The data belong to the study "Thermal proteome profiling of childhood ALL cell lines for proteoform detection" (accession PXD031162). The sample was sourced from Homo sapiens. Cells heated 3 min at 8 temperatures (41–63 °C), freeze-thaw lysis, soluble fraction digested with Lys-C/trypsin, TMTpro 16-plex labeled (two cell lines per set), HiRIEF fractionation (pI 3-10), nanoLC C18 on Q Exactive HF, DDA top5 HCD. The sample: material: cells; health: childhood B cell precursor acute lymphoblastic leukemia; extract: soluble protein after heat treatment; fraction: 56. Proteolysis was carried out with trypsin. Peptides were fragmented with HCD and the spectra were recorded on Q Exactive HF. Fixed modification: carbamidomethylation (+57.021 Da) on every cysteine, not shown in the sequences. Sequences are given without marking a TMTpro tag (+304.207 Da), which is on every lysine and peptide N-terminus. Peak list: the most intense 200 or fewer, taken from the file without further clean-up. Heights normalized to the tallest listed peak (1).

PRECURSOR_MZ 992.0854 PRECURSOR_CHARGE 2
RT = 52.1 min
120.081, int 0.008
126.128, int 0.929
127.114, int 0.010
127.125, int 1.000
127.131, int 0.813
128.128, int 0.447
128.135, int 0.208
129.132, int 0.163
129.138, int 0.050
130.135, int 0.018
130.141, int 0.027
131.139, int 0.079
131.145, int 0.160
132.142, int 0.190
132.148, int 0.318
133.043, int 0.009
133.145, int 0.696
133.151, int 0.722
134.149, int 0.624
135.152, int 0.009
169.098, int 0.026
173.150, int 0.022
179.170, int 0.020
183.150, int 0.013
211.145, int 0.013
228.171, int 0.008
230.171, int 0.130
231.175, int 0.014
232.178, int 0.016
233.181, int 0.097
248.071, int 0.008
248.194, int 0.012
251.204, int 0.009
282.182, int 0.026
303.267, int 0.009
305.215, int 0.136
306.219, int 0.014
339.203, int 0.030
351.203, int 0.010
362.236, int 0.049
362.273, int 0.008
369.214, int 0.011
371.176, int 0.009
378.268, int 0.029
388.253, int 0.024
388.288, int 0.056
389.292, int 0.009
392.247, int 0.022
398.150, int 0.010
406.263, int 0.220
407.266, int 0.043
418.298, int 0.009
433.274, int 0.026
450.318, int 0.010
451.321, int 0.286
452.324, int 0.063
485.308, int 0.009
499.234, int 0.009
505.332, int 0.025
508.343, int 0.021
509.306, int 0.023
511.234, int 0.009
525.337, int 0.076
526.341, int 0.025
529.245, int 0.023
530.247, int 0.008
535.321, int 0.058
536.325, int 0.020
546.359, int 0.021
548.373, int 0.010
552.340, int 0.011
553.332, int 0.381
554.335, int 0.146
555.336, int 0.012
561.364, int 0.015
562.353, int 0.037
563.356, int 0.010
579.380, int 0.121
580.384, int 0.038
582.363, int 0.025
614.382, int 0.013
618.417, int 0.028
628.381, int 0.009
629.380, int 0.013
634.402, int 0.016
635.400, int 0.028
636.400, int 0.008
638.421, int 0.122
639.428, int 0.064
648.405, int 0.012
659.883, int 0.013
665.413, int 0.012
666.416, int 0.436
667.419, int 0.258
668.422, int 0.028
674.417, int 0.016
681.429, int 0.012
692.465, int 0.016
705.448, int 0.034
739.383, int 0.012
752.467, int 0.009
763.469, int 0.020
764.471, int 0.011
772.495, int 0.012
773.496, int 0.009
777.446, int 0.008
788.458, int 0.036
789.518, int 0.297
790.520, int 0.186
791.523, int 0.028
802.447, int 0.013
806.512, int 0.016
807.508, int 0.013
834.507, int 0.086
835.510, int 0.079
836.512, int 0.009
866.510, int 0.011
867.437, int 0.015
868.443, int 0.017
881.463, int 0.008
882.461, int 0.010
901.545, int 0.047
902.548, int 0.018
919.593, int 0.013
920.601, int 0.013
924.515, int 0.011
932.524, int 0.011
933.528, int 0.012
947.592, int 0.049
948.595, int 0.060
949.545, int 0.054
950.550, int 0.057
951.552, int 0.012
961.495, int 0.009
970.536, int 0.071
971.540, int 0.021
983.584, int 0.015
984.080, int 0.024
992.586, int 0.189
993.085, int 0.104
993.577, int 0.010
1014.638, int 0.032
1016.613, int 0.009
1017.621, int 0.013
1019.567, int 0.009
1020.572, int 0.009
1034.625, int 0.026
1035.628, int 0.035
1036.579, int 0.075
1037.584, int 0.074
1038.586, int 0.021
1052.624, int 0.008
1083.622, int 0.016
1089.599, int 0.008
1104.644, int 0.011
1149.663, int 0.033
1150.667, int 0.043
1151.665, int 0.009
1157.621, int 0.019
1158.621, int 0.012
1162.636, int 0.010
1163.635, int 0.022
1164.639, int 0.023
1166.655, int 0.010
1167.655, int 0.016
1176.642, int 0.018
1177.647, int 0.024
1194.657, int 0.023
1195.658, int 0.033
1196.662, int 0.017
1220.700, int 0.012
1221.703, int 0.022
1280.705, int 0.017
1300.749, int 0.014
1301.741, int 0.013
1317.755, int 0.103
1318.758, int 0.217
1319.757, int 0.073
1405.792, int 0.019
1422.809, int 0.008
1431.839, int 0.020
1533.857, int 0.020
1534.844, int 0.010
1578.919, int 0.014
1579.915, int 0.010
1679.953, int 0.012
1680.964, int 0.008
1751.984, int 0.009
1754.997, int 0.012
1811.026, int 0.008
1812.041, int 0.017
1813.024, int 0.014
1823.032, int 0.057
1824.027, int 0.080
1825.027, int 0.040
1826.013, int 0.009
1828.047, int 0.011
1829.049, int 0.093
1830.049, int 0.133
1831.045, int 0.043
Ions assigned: reporter ion = 127.125, reporter ion = 126.128, reporter ion = 127.131, reporter ion = 133.151, reporter ion = 133.145, reporter ion = 134.149, reporter ion = 128.128, b3 = 666.416, b2 = 553.332, reporter ion = 132.148, y4 = 789.518, y1 = 451.321, b3 isotope = 667.419, b1 = 406.263, reporter ion = 128.135, reporter ion = 132.142, y4 isotope = 790.520, reporter ion = 129.132, reporter ion = 131.145, b2 isotope = 554.335, whole tag = 305.215, a3 = 638.421, y2 = 579.380, y9 = 1317.755, b5 = 834.507, b5 isotope = 835.510, reporter ion = 131.139, a2 = 525.337, y6 = 1036.579, y6 isotope = 1037.584, a3 isotope = 639.428, y1 isotope = 452.324, b2-H2O = 535.321, y5 isotope = 950.550, y5 = 949.545, reporter ion = 129.138, b6 = 947.592, b1 isotope = 407.266, y7 isotope = 1150.667, y2 isotope = 580.384, y2-NH3 = 562.353, b8 isotope = 1195.658, y7 = 1149.663, int PLQ = 339.203, a1 = 378.268, b3 2nd isotope = 668.422, y4 2nd isotope = 791.523, reporter ion = 130.141, b7 = 1034.625, int PA = 169.098, int LPA = 282.182, a2 isotope = 526.341, b8-H2O isotope = 1177.647, int PALSC = 529.245, b8 = 1194.657, y6 2nd isotope = 1038.586, b2-H2O isotope = 536.325, b4 = 763.469, reporter ion = 130.135, b8-H2O = 1176.642, b8 2nd isotope = 1196.662, a5 = 806.512, y3 = 692.465, whole tag isotope = 306.219, int LP = 211.145, a6 isotope = 920.601, int LP-CO = 183.150, a6 = 919.593, y5 2nd isotope = 951.552, y5-NH3 isotope = 933.528, b2 2nd isotope = 555.336, y8 = 1220.700, y4-NH3 = 772.495, b3-H2O = 648.405, y5-NH3 = 932.524, b4 isotope = 764.471, int PALS = 369.214, a8 = 1166.655, y2-NH3 isotope = 563.356, int CPL = 371.176, y7 2nd isotope = 1151.665, Imm-C(cam) = 133.043, int CPLQ = 499.234, y4-NH3 isotope = 773.496, b5 2nd isotope = 836.512, reporter ion = 135.152, b7-H2O = 1016.613, int PALSC isotope = 530.247, Imm-F = 120.081, int SC = 248.071
Candidates:
1) TFLPALSCPLQK | secure
Modified residues: only the fixed ones; Molecular formula: C79[13C]14H153N17[15N]4O23S; Calculated mass: 1982.1520 Da; Precursor error: +2.1 ppm; Species: Homo sapiens; Observed mass: 1982.156 Da; Cleavage: one end was not made by the enzyme; Order not fixed by the main ion series: none